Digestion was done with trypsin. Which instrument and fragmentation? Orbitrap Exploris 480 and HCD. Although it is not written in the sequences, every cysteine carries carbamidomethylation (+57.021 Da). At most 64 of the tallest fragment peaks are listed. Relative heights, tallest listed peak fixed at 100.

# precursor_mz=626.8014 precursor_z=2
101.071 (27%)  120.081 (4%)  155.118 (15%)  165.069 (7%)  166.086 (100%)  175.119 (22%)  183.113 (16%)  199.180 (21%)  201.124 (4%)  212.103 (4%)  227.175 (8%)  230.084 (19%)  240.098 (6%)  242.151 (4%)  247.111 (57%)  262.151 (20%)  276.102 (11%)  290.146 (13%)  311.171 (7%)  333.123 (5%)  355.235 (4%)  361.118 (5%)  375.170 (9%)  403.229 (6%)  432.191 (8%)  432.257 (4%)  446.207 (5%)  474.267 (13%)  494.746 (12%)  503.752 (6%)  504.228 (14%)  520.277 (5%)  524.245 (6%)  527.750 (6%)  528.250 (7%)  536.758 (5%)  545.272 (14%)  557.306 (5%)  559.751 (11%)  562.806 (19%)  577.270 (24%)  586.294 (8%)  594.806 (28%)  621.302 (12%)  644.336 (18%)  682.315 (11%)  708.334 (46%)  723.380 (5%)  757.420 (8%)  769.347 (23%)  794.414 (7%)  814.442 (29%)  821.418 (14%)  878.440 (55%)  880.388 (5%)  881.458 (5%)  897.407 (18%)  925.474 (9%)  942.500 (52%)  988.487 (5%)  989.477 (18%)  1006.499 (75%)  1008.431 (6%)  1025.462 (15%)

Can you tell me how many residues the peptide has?
A total of 11 residues.

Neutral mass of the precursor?
With 1.00728 as the proton mass, (m/z − 1.00728) × 2 = 1251.588 Da.

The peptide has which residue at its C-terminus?
Arginine, i.e. R.

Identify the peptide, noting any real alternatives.
1. VM(+15.99)QGLSM(+15.99)AIDR - 90%

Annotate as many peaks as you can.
{"Q immonium": 101.07, "y1": 175.12, "b2-CH4SO": 183.11, "internal LS": 201.12, "b2": 247.11, "internal M(+15.99)Q": 276.10, "y2": 290.15, "b3-CH4SO": 311.17, "internal M(+15.99)QG": 333.12, "b3": 375.17, "y3": 403.23, "b4": 432.19, "internal M(+15.99)QGL": 446.21, "y4": 474.27, "y9-H2O++": 494.75, "y9++": 503.75, "b5-NH3": 528.25, "b5": 545.27, "y5-CH4SO": 557.31, "y10++": 577.27, "precursor-CH4SO++": 594.81, "y5": 621.30, "y6-CH4SO": 644.34, "y6": 708.33, "y7-CH4SO": 757.42, "y8-CH4SO": 814.44, "y7": 821.42, "y8": 878.44, "y9-CH4SO": 942.50, "y9-H2O": 988.49, "y9-NH3": 989.48, "y9": 1006.50}

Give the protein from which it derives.
Peptide ABC transporter substrate-binding protein (ScoT_20480, A0A5B8DQ59, Streptomyces albidoflavus), residues 318 to 328 (shared; other genes: 3).

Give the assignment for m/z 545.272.
The signal at m/z 545.272 is annotated b5: the first 5 residues (VMQGL), charge 1+.

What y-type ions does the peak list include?
y1, y2, y3, y4, y5, y6, y7, y8, y9 and y10.

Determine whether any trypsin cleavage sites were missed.
Missed sites: 0.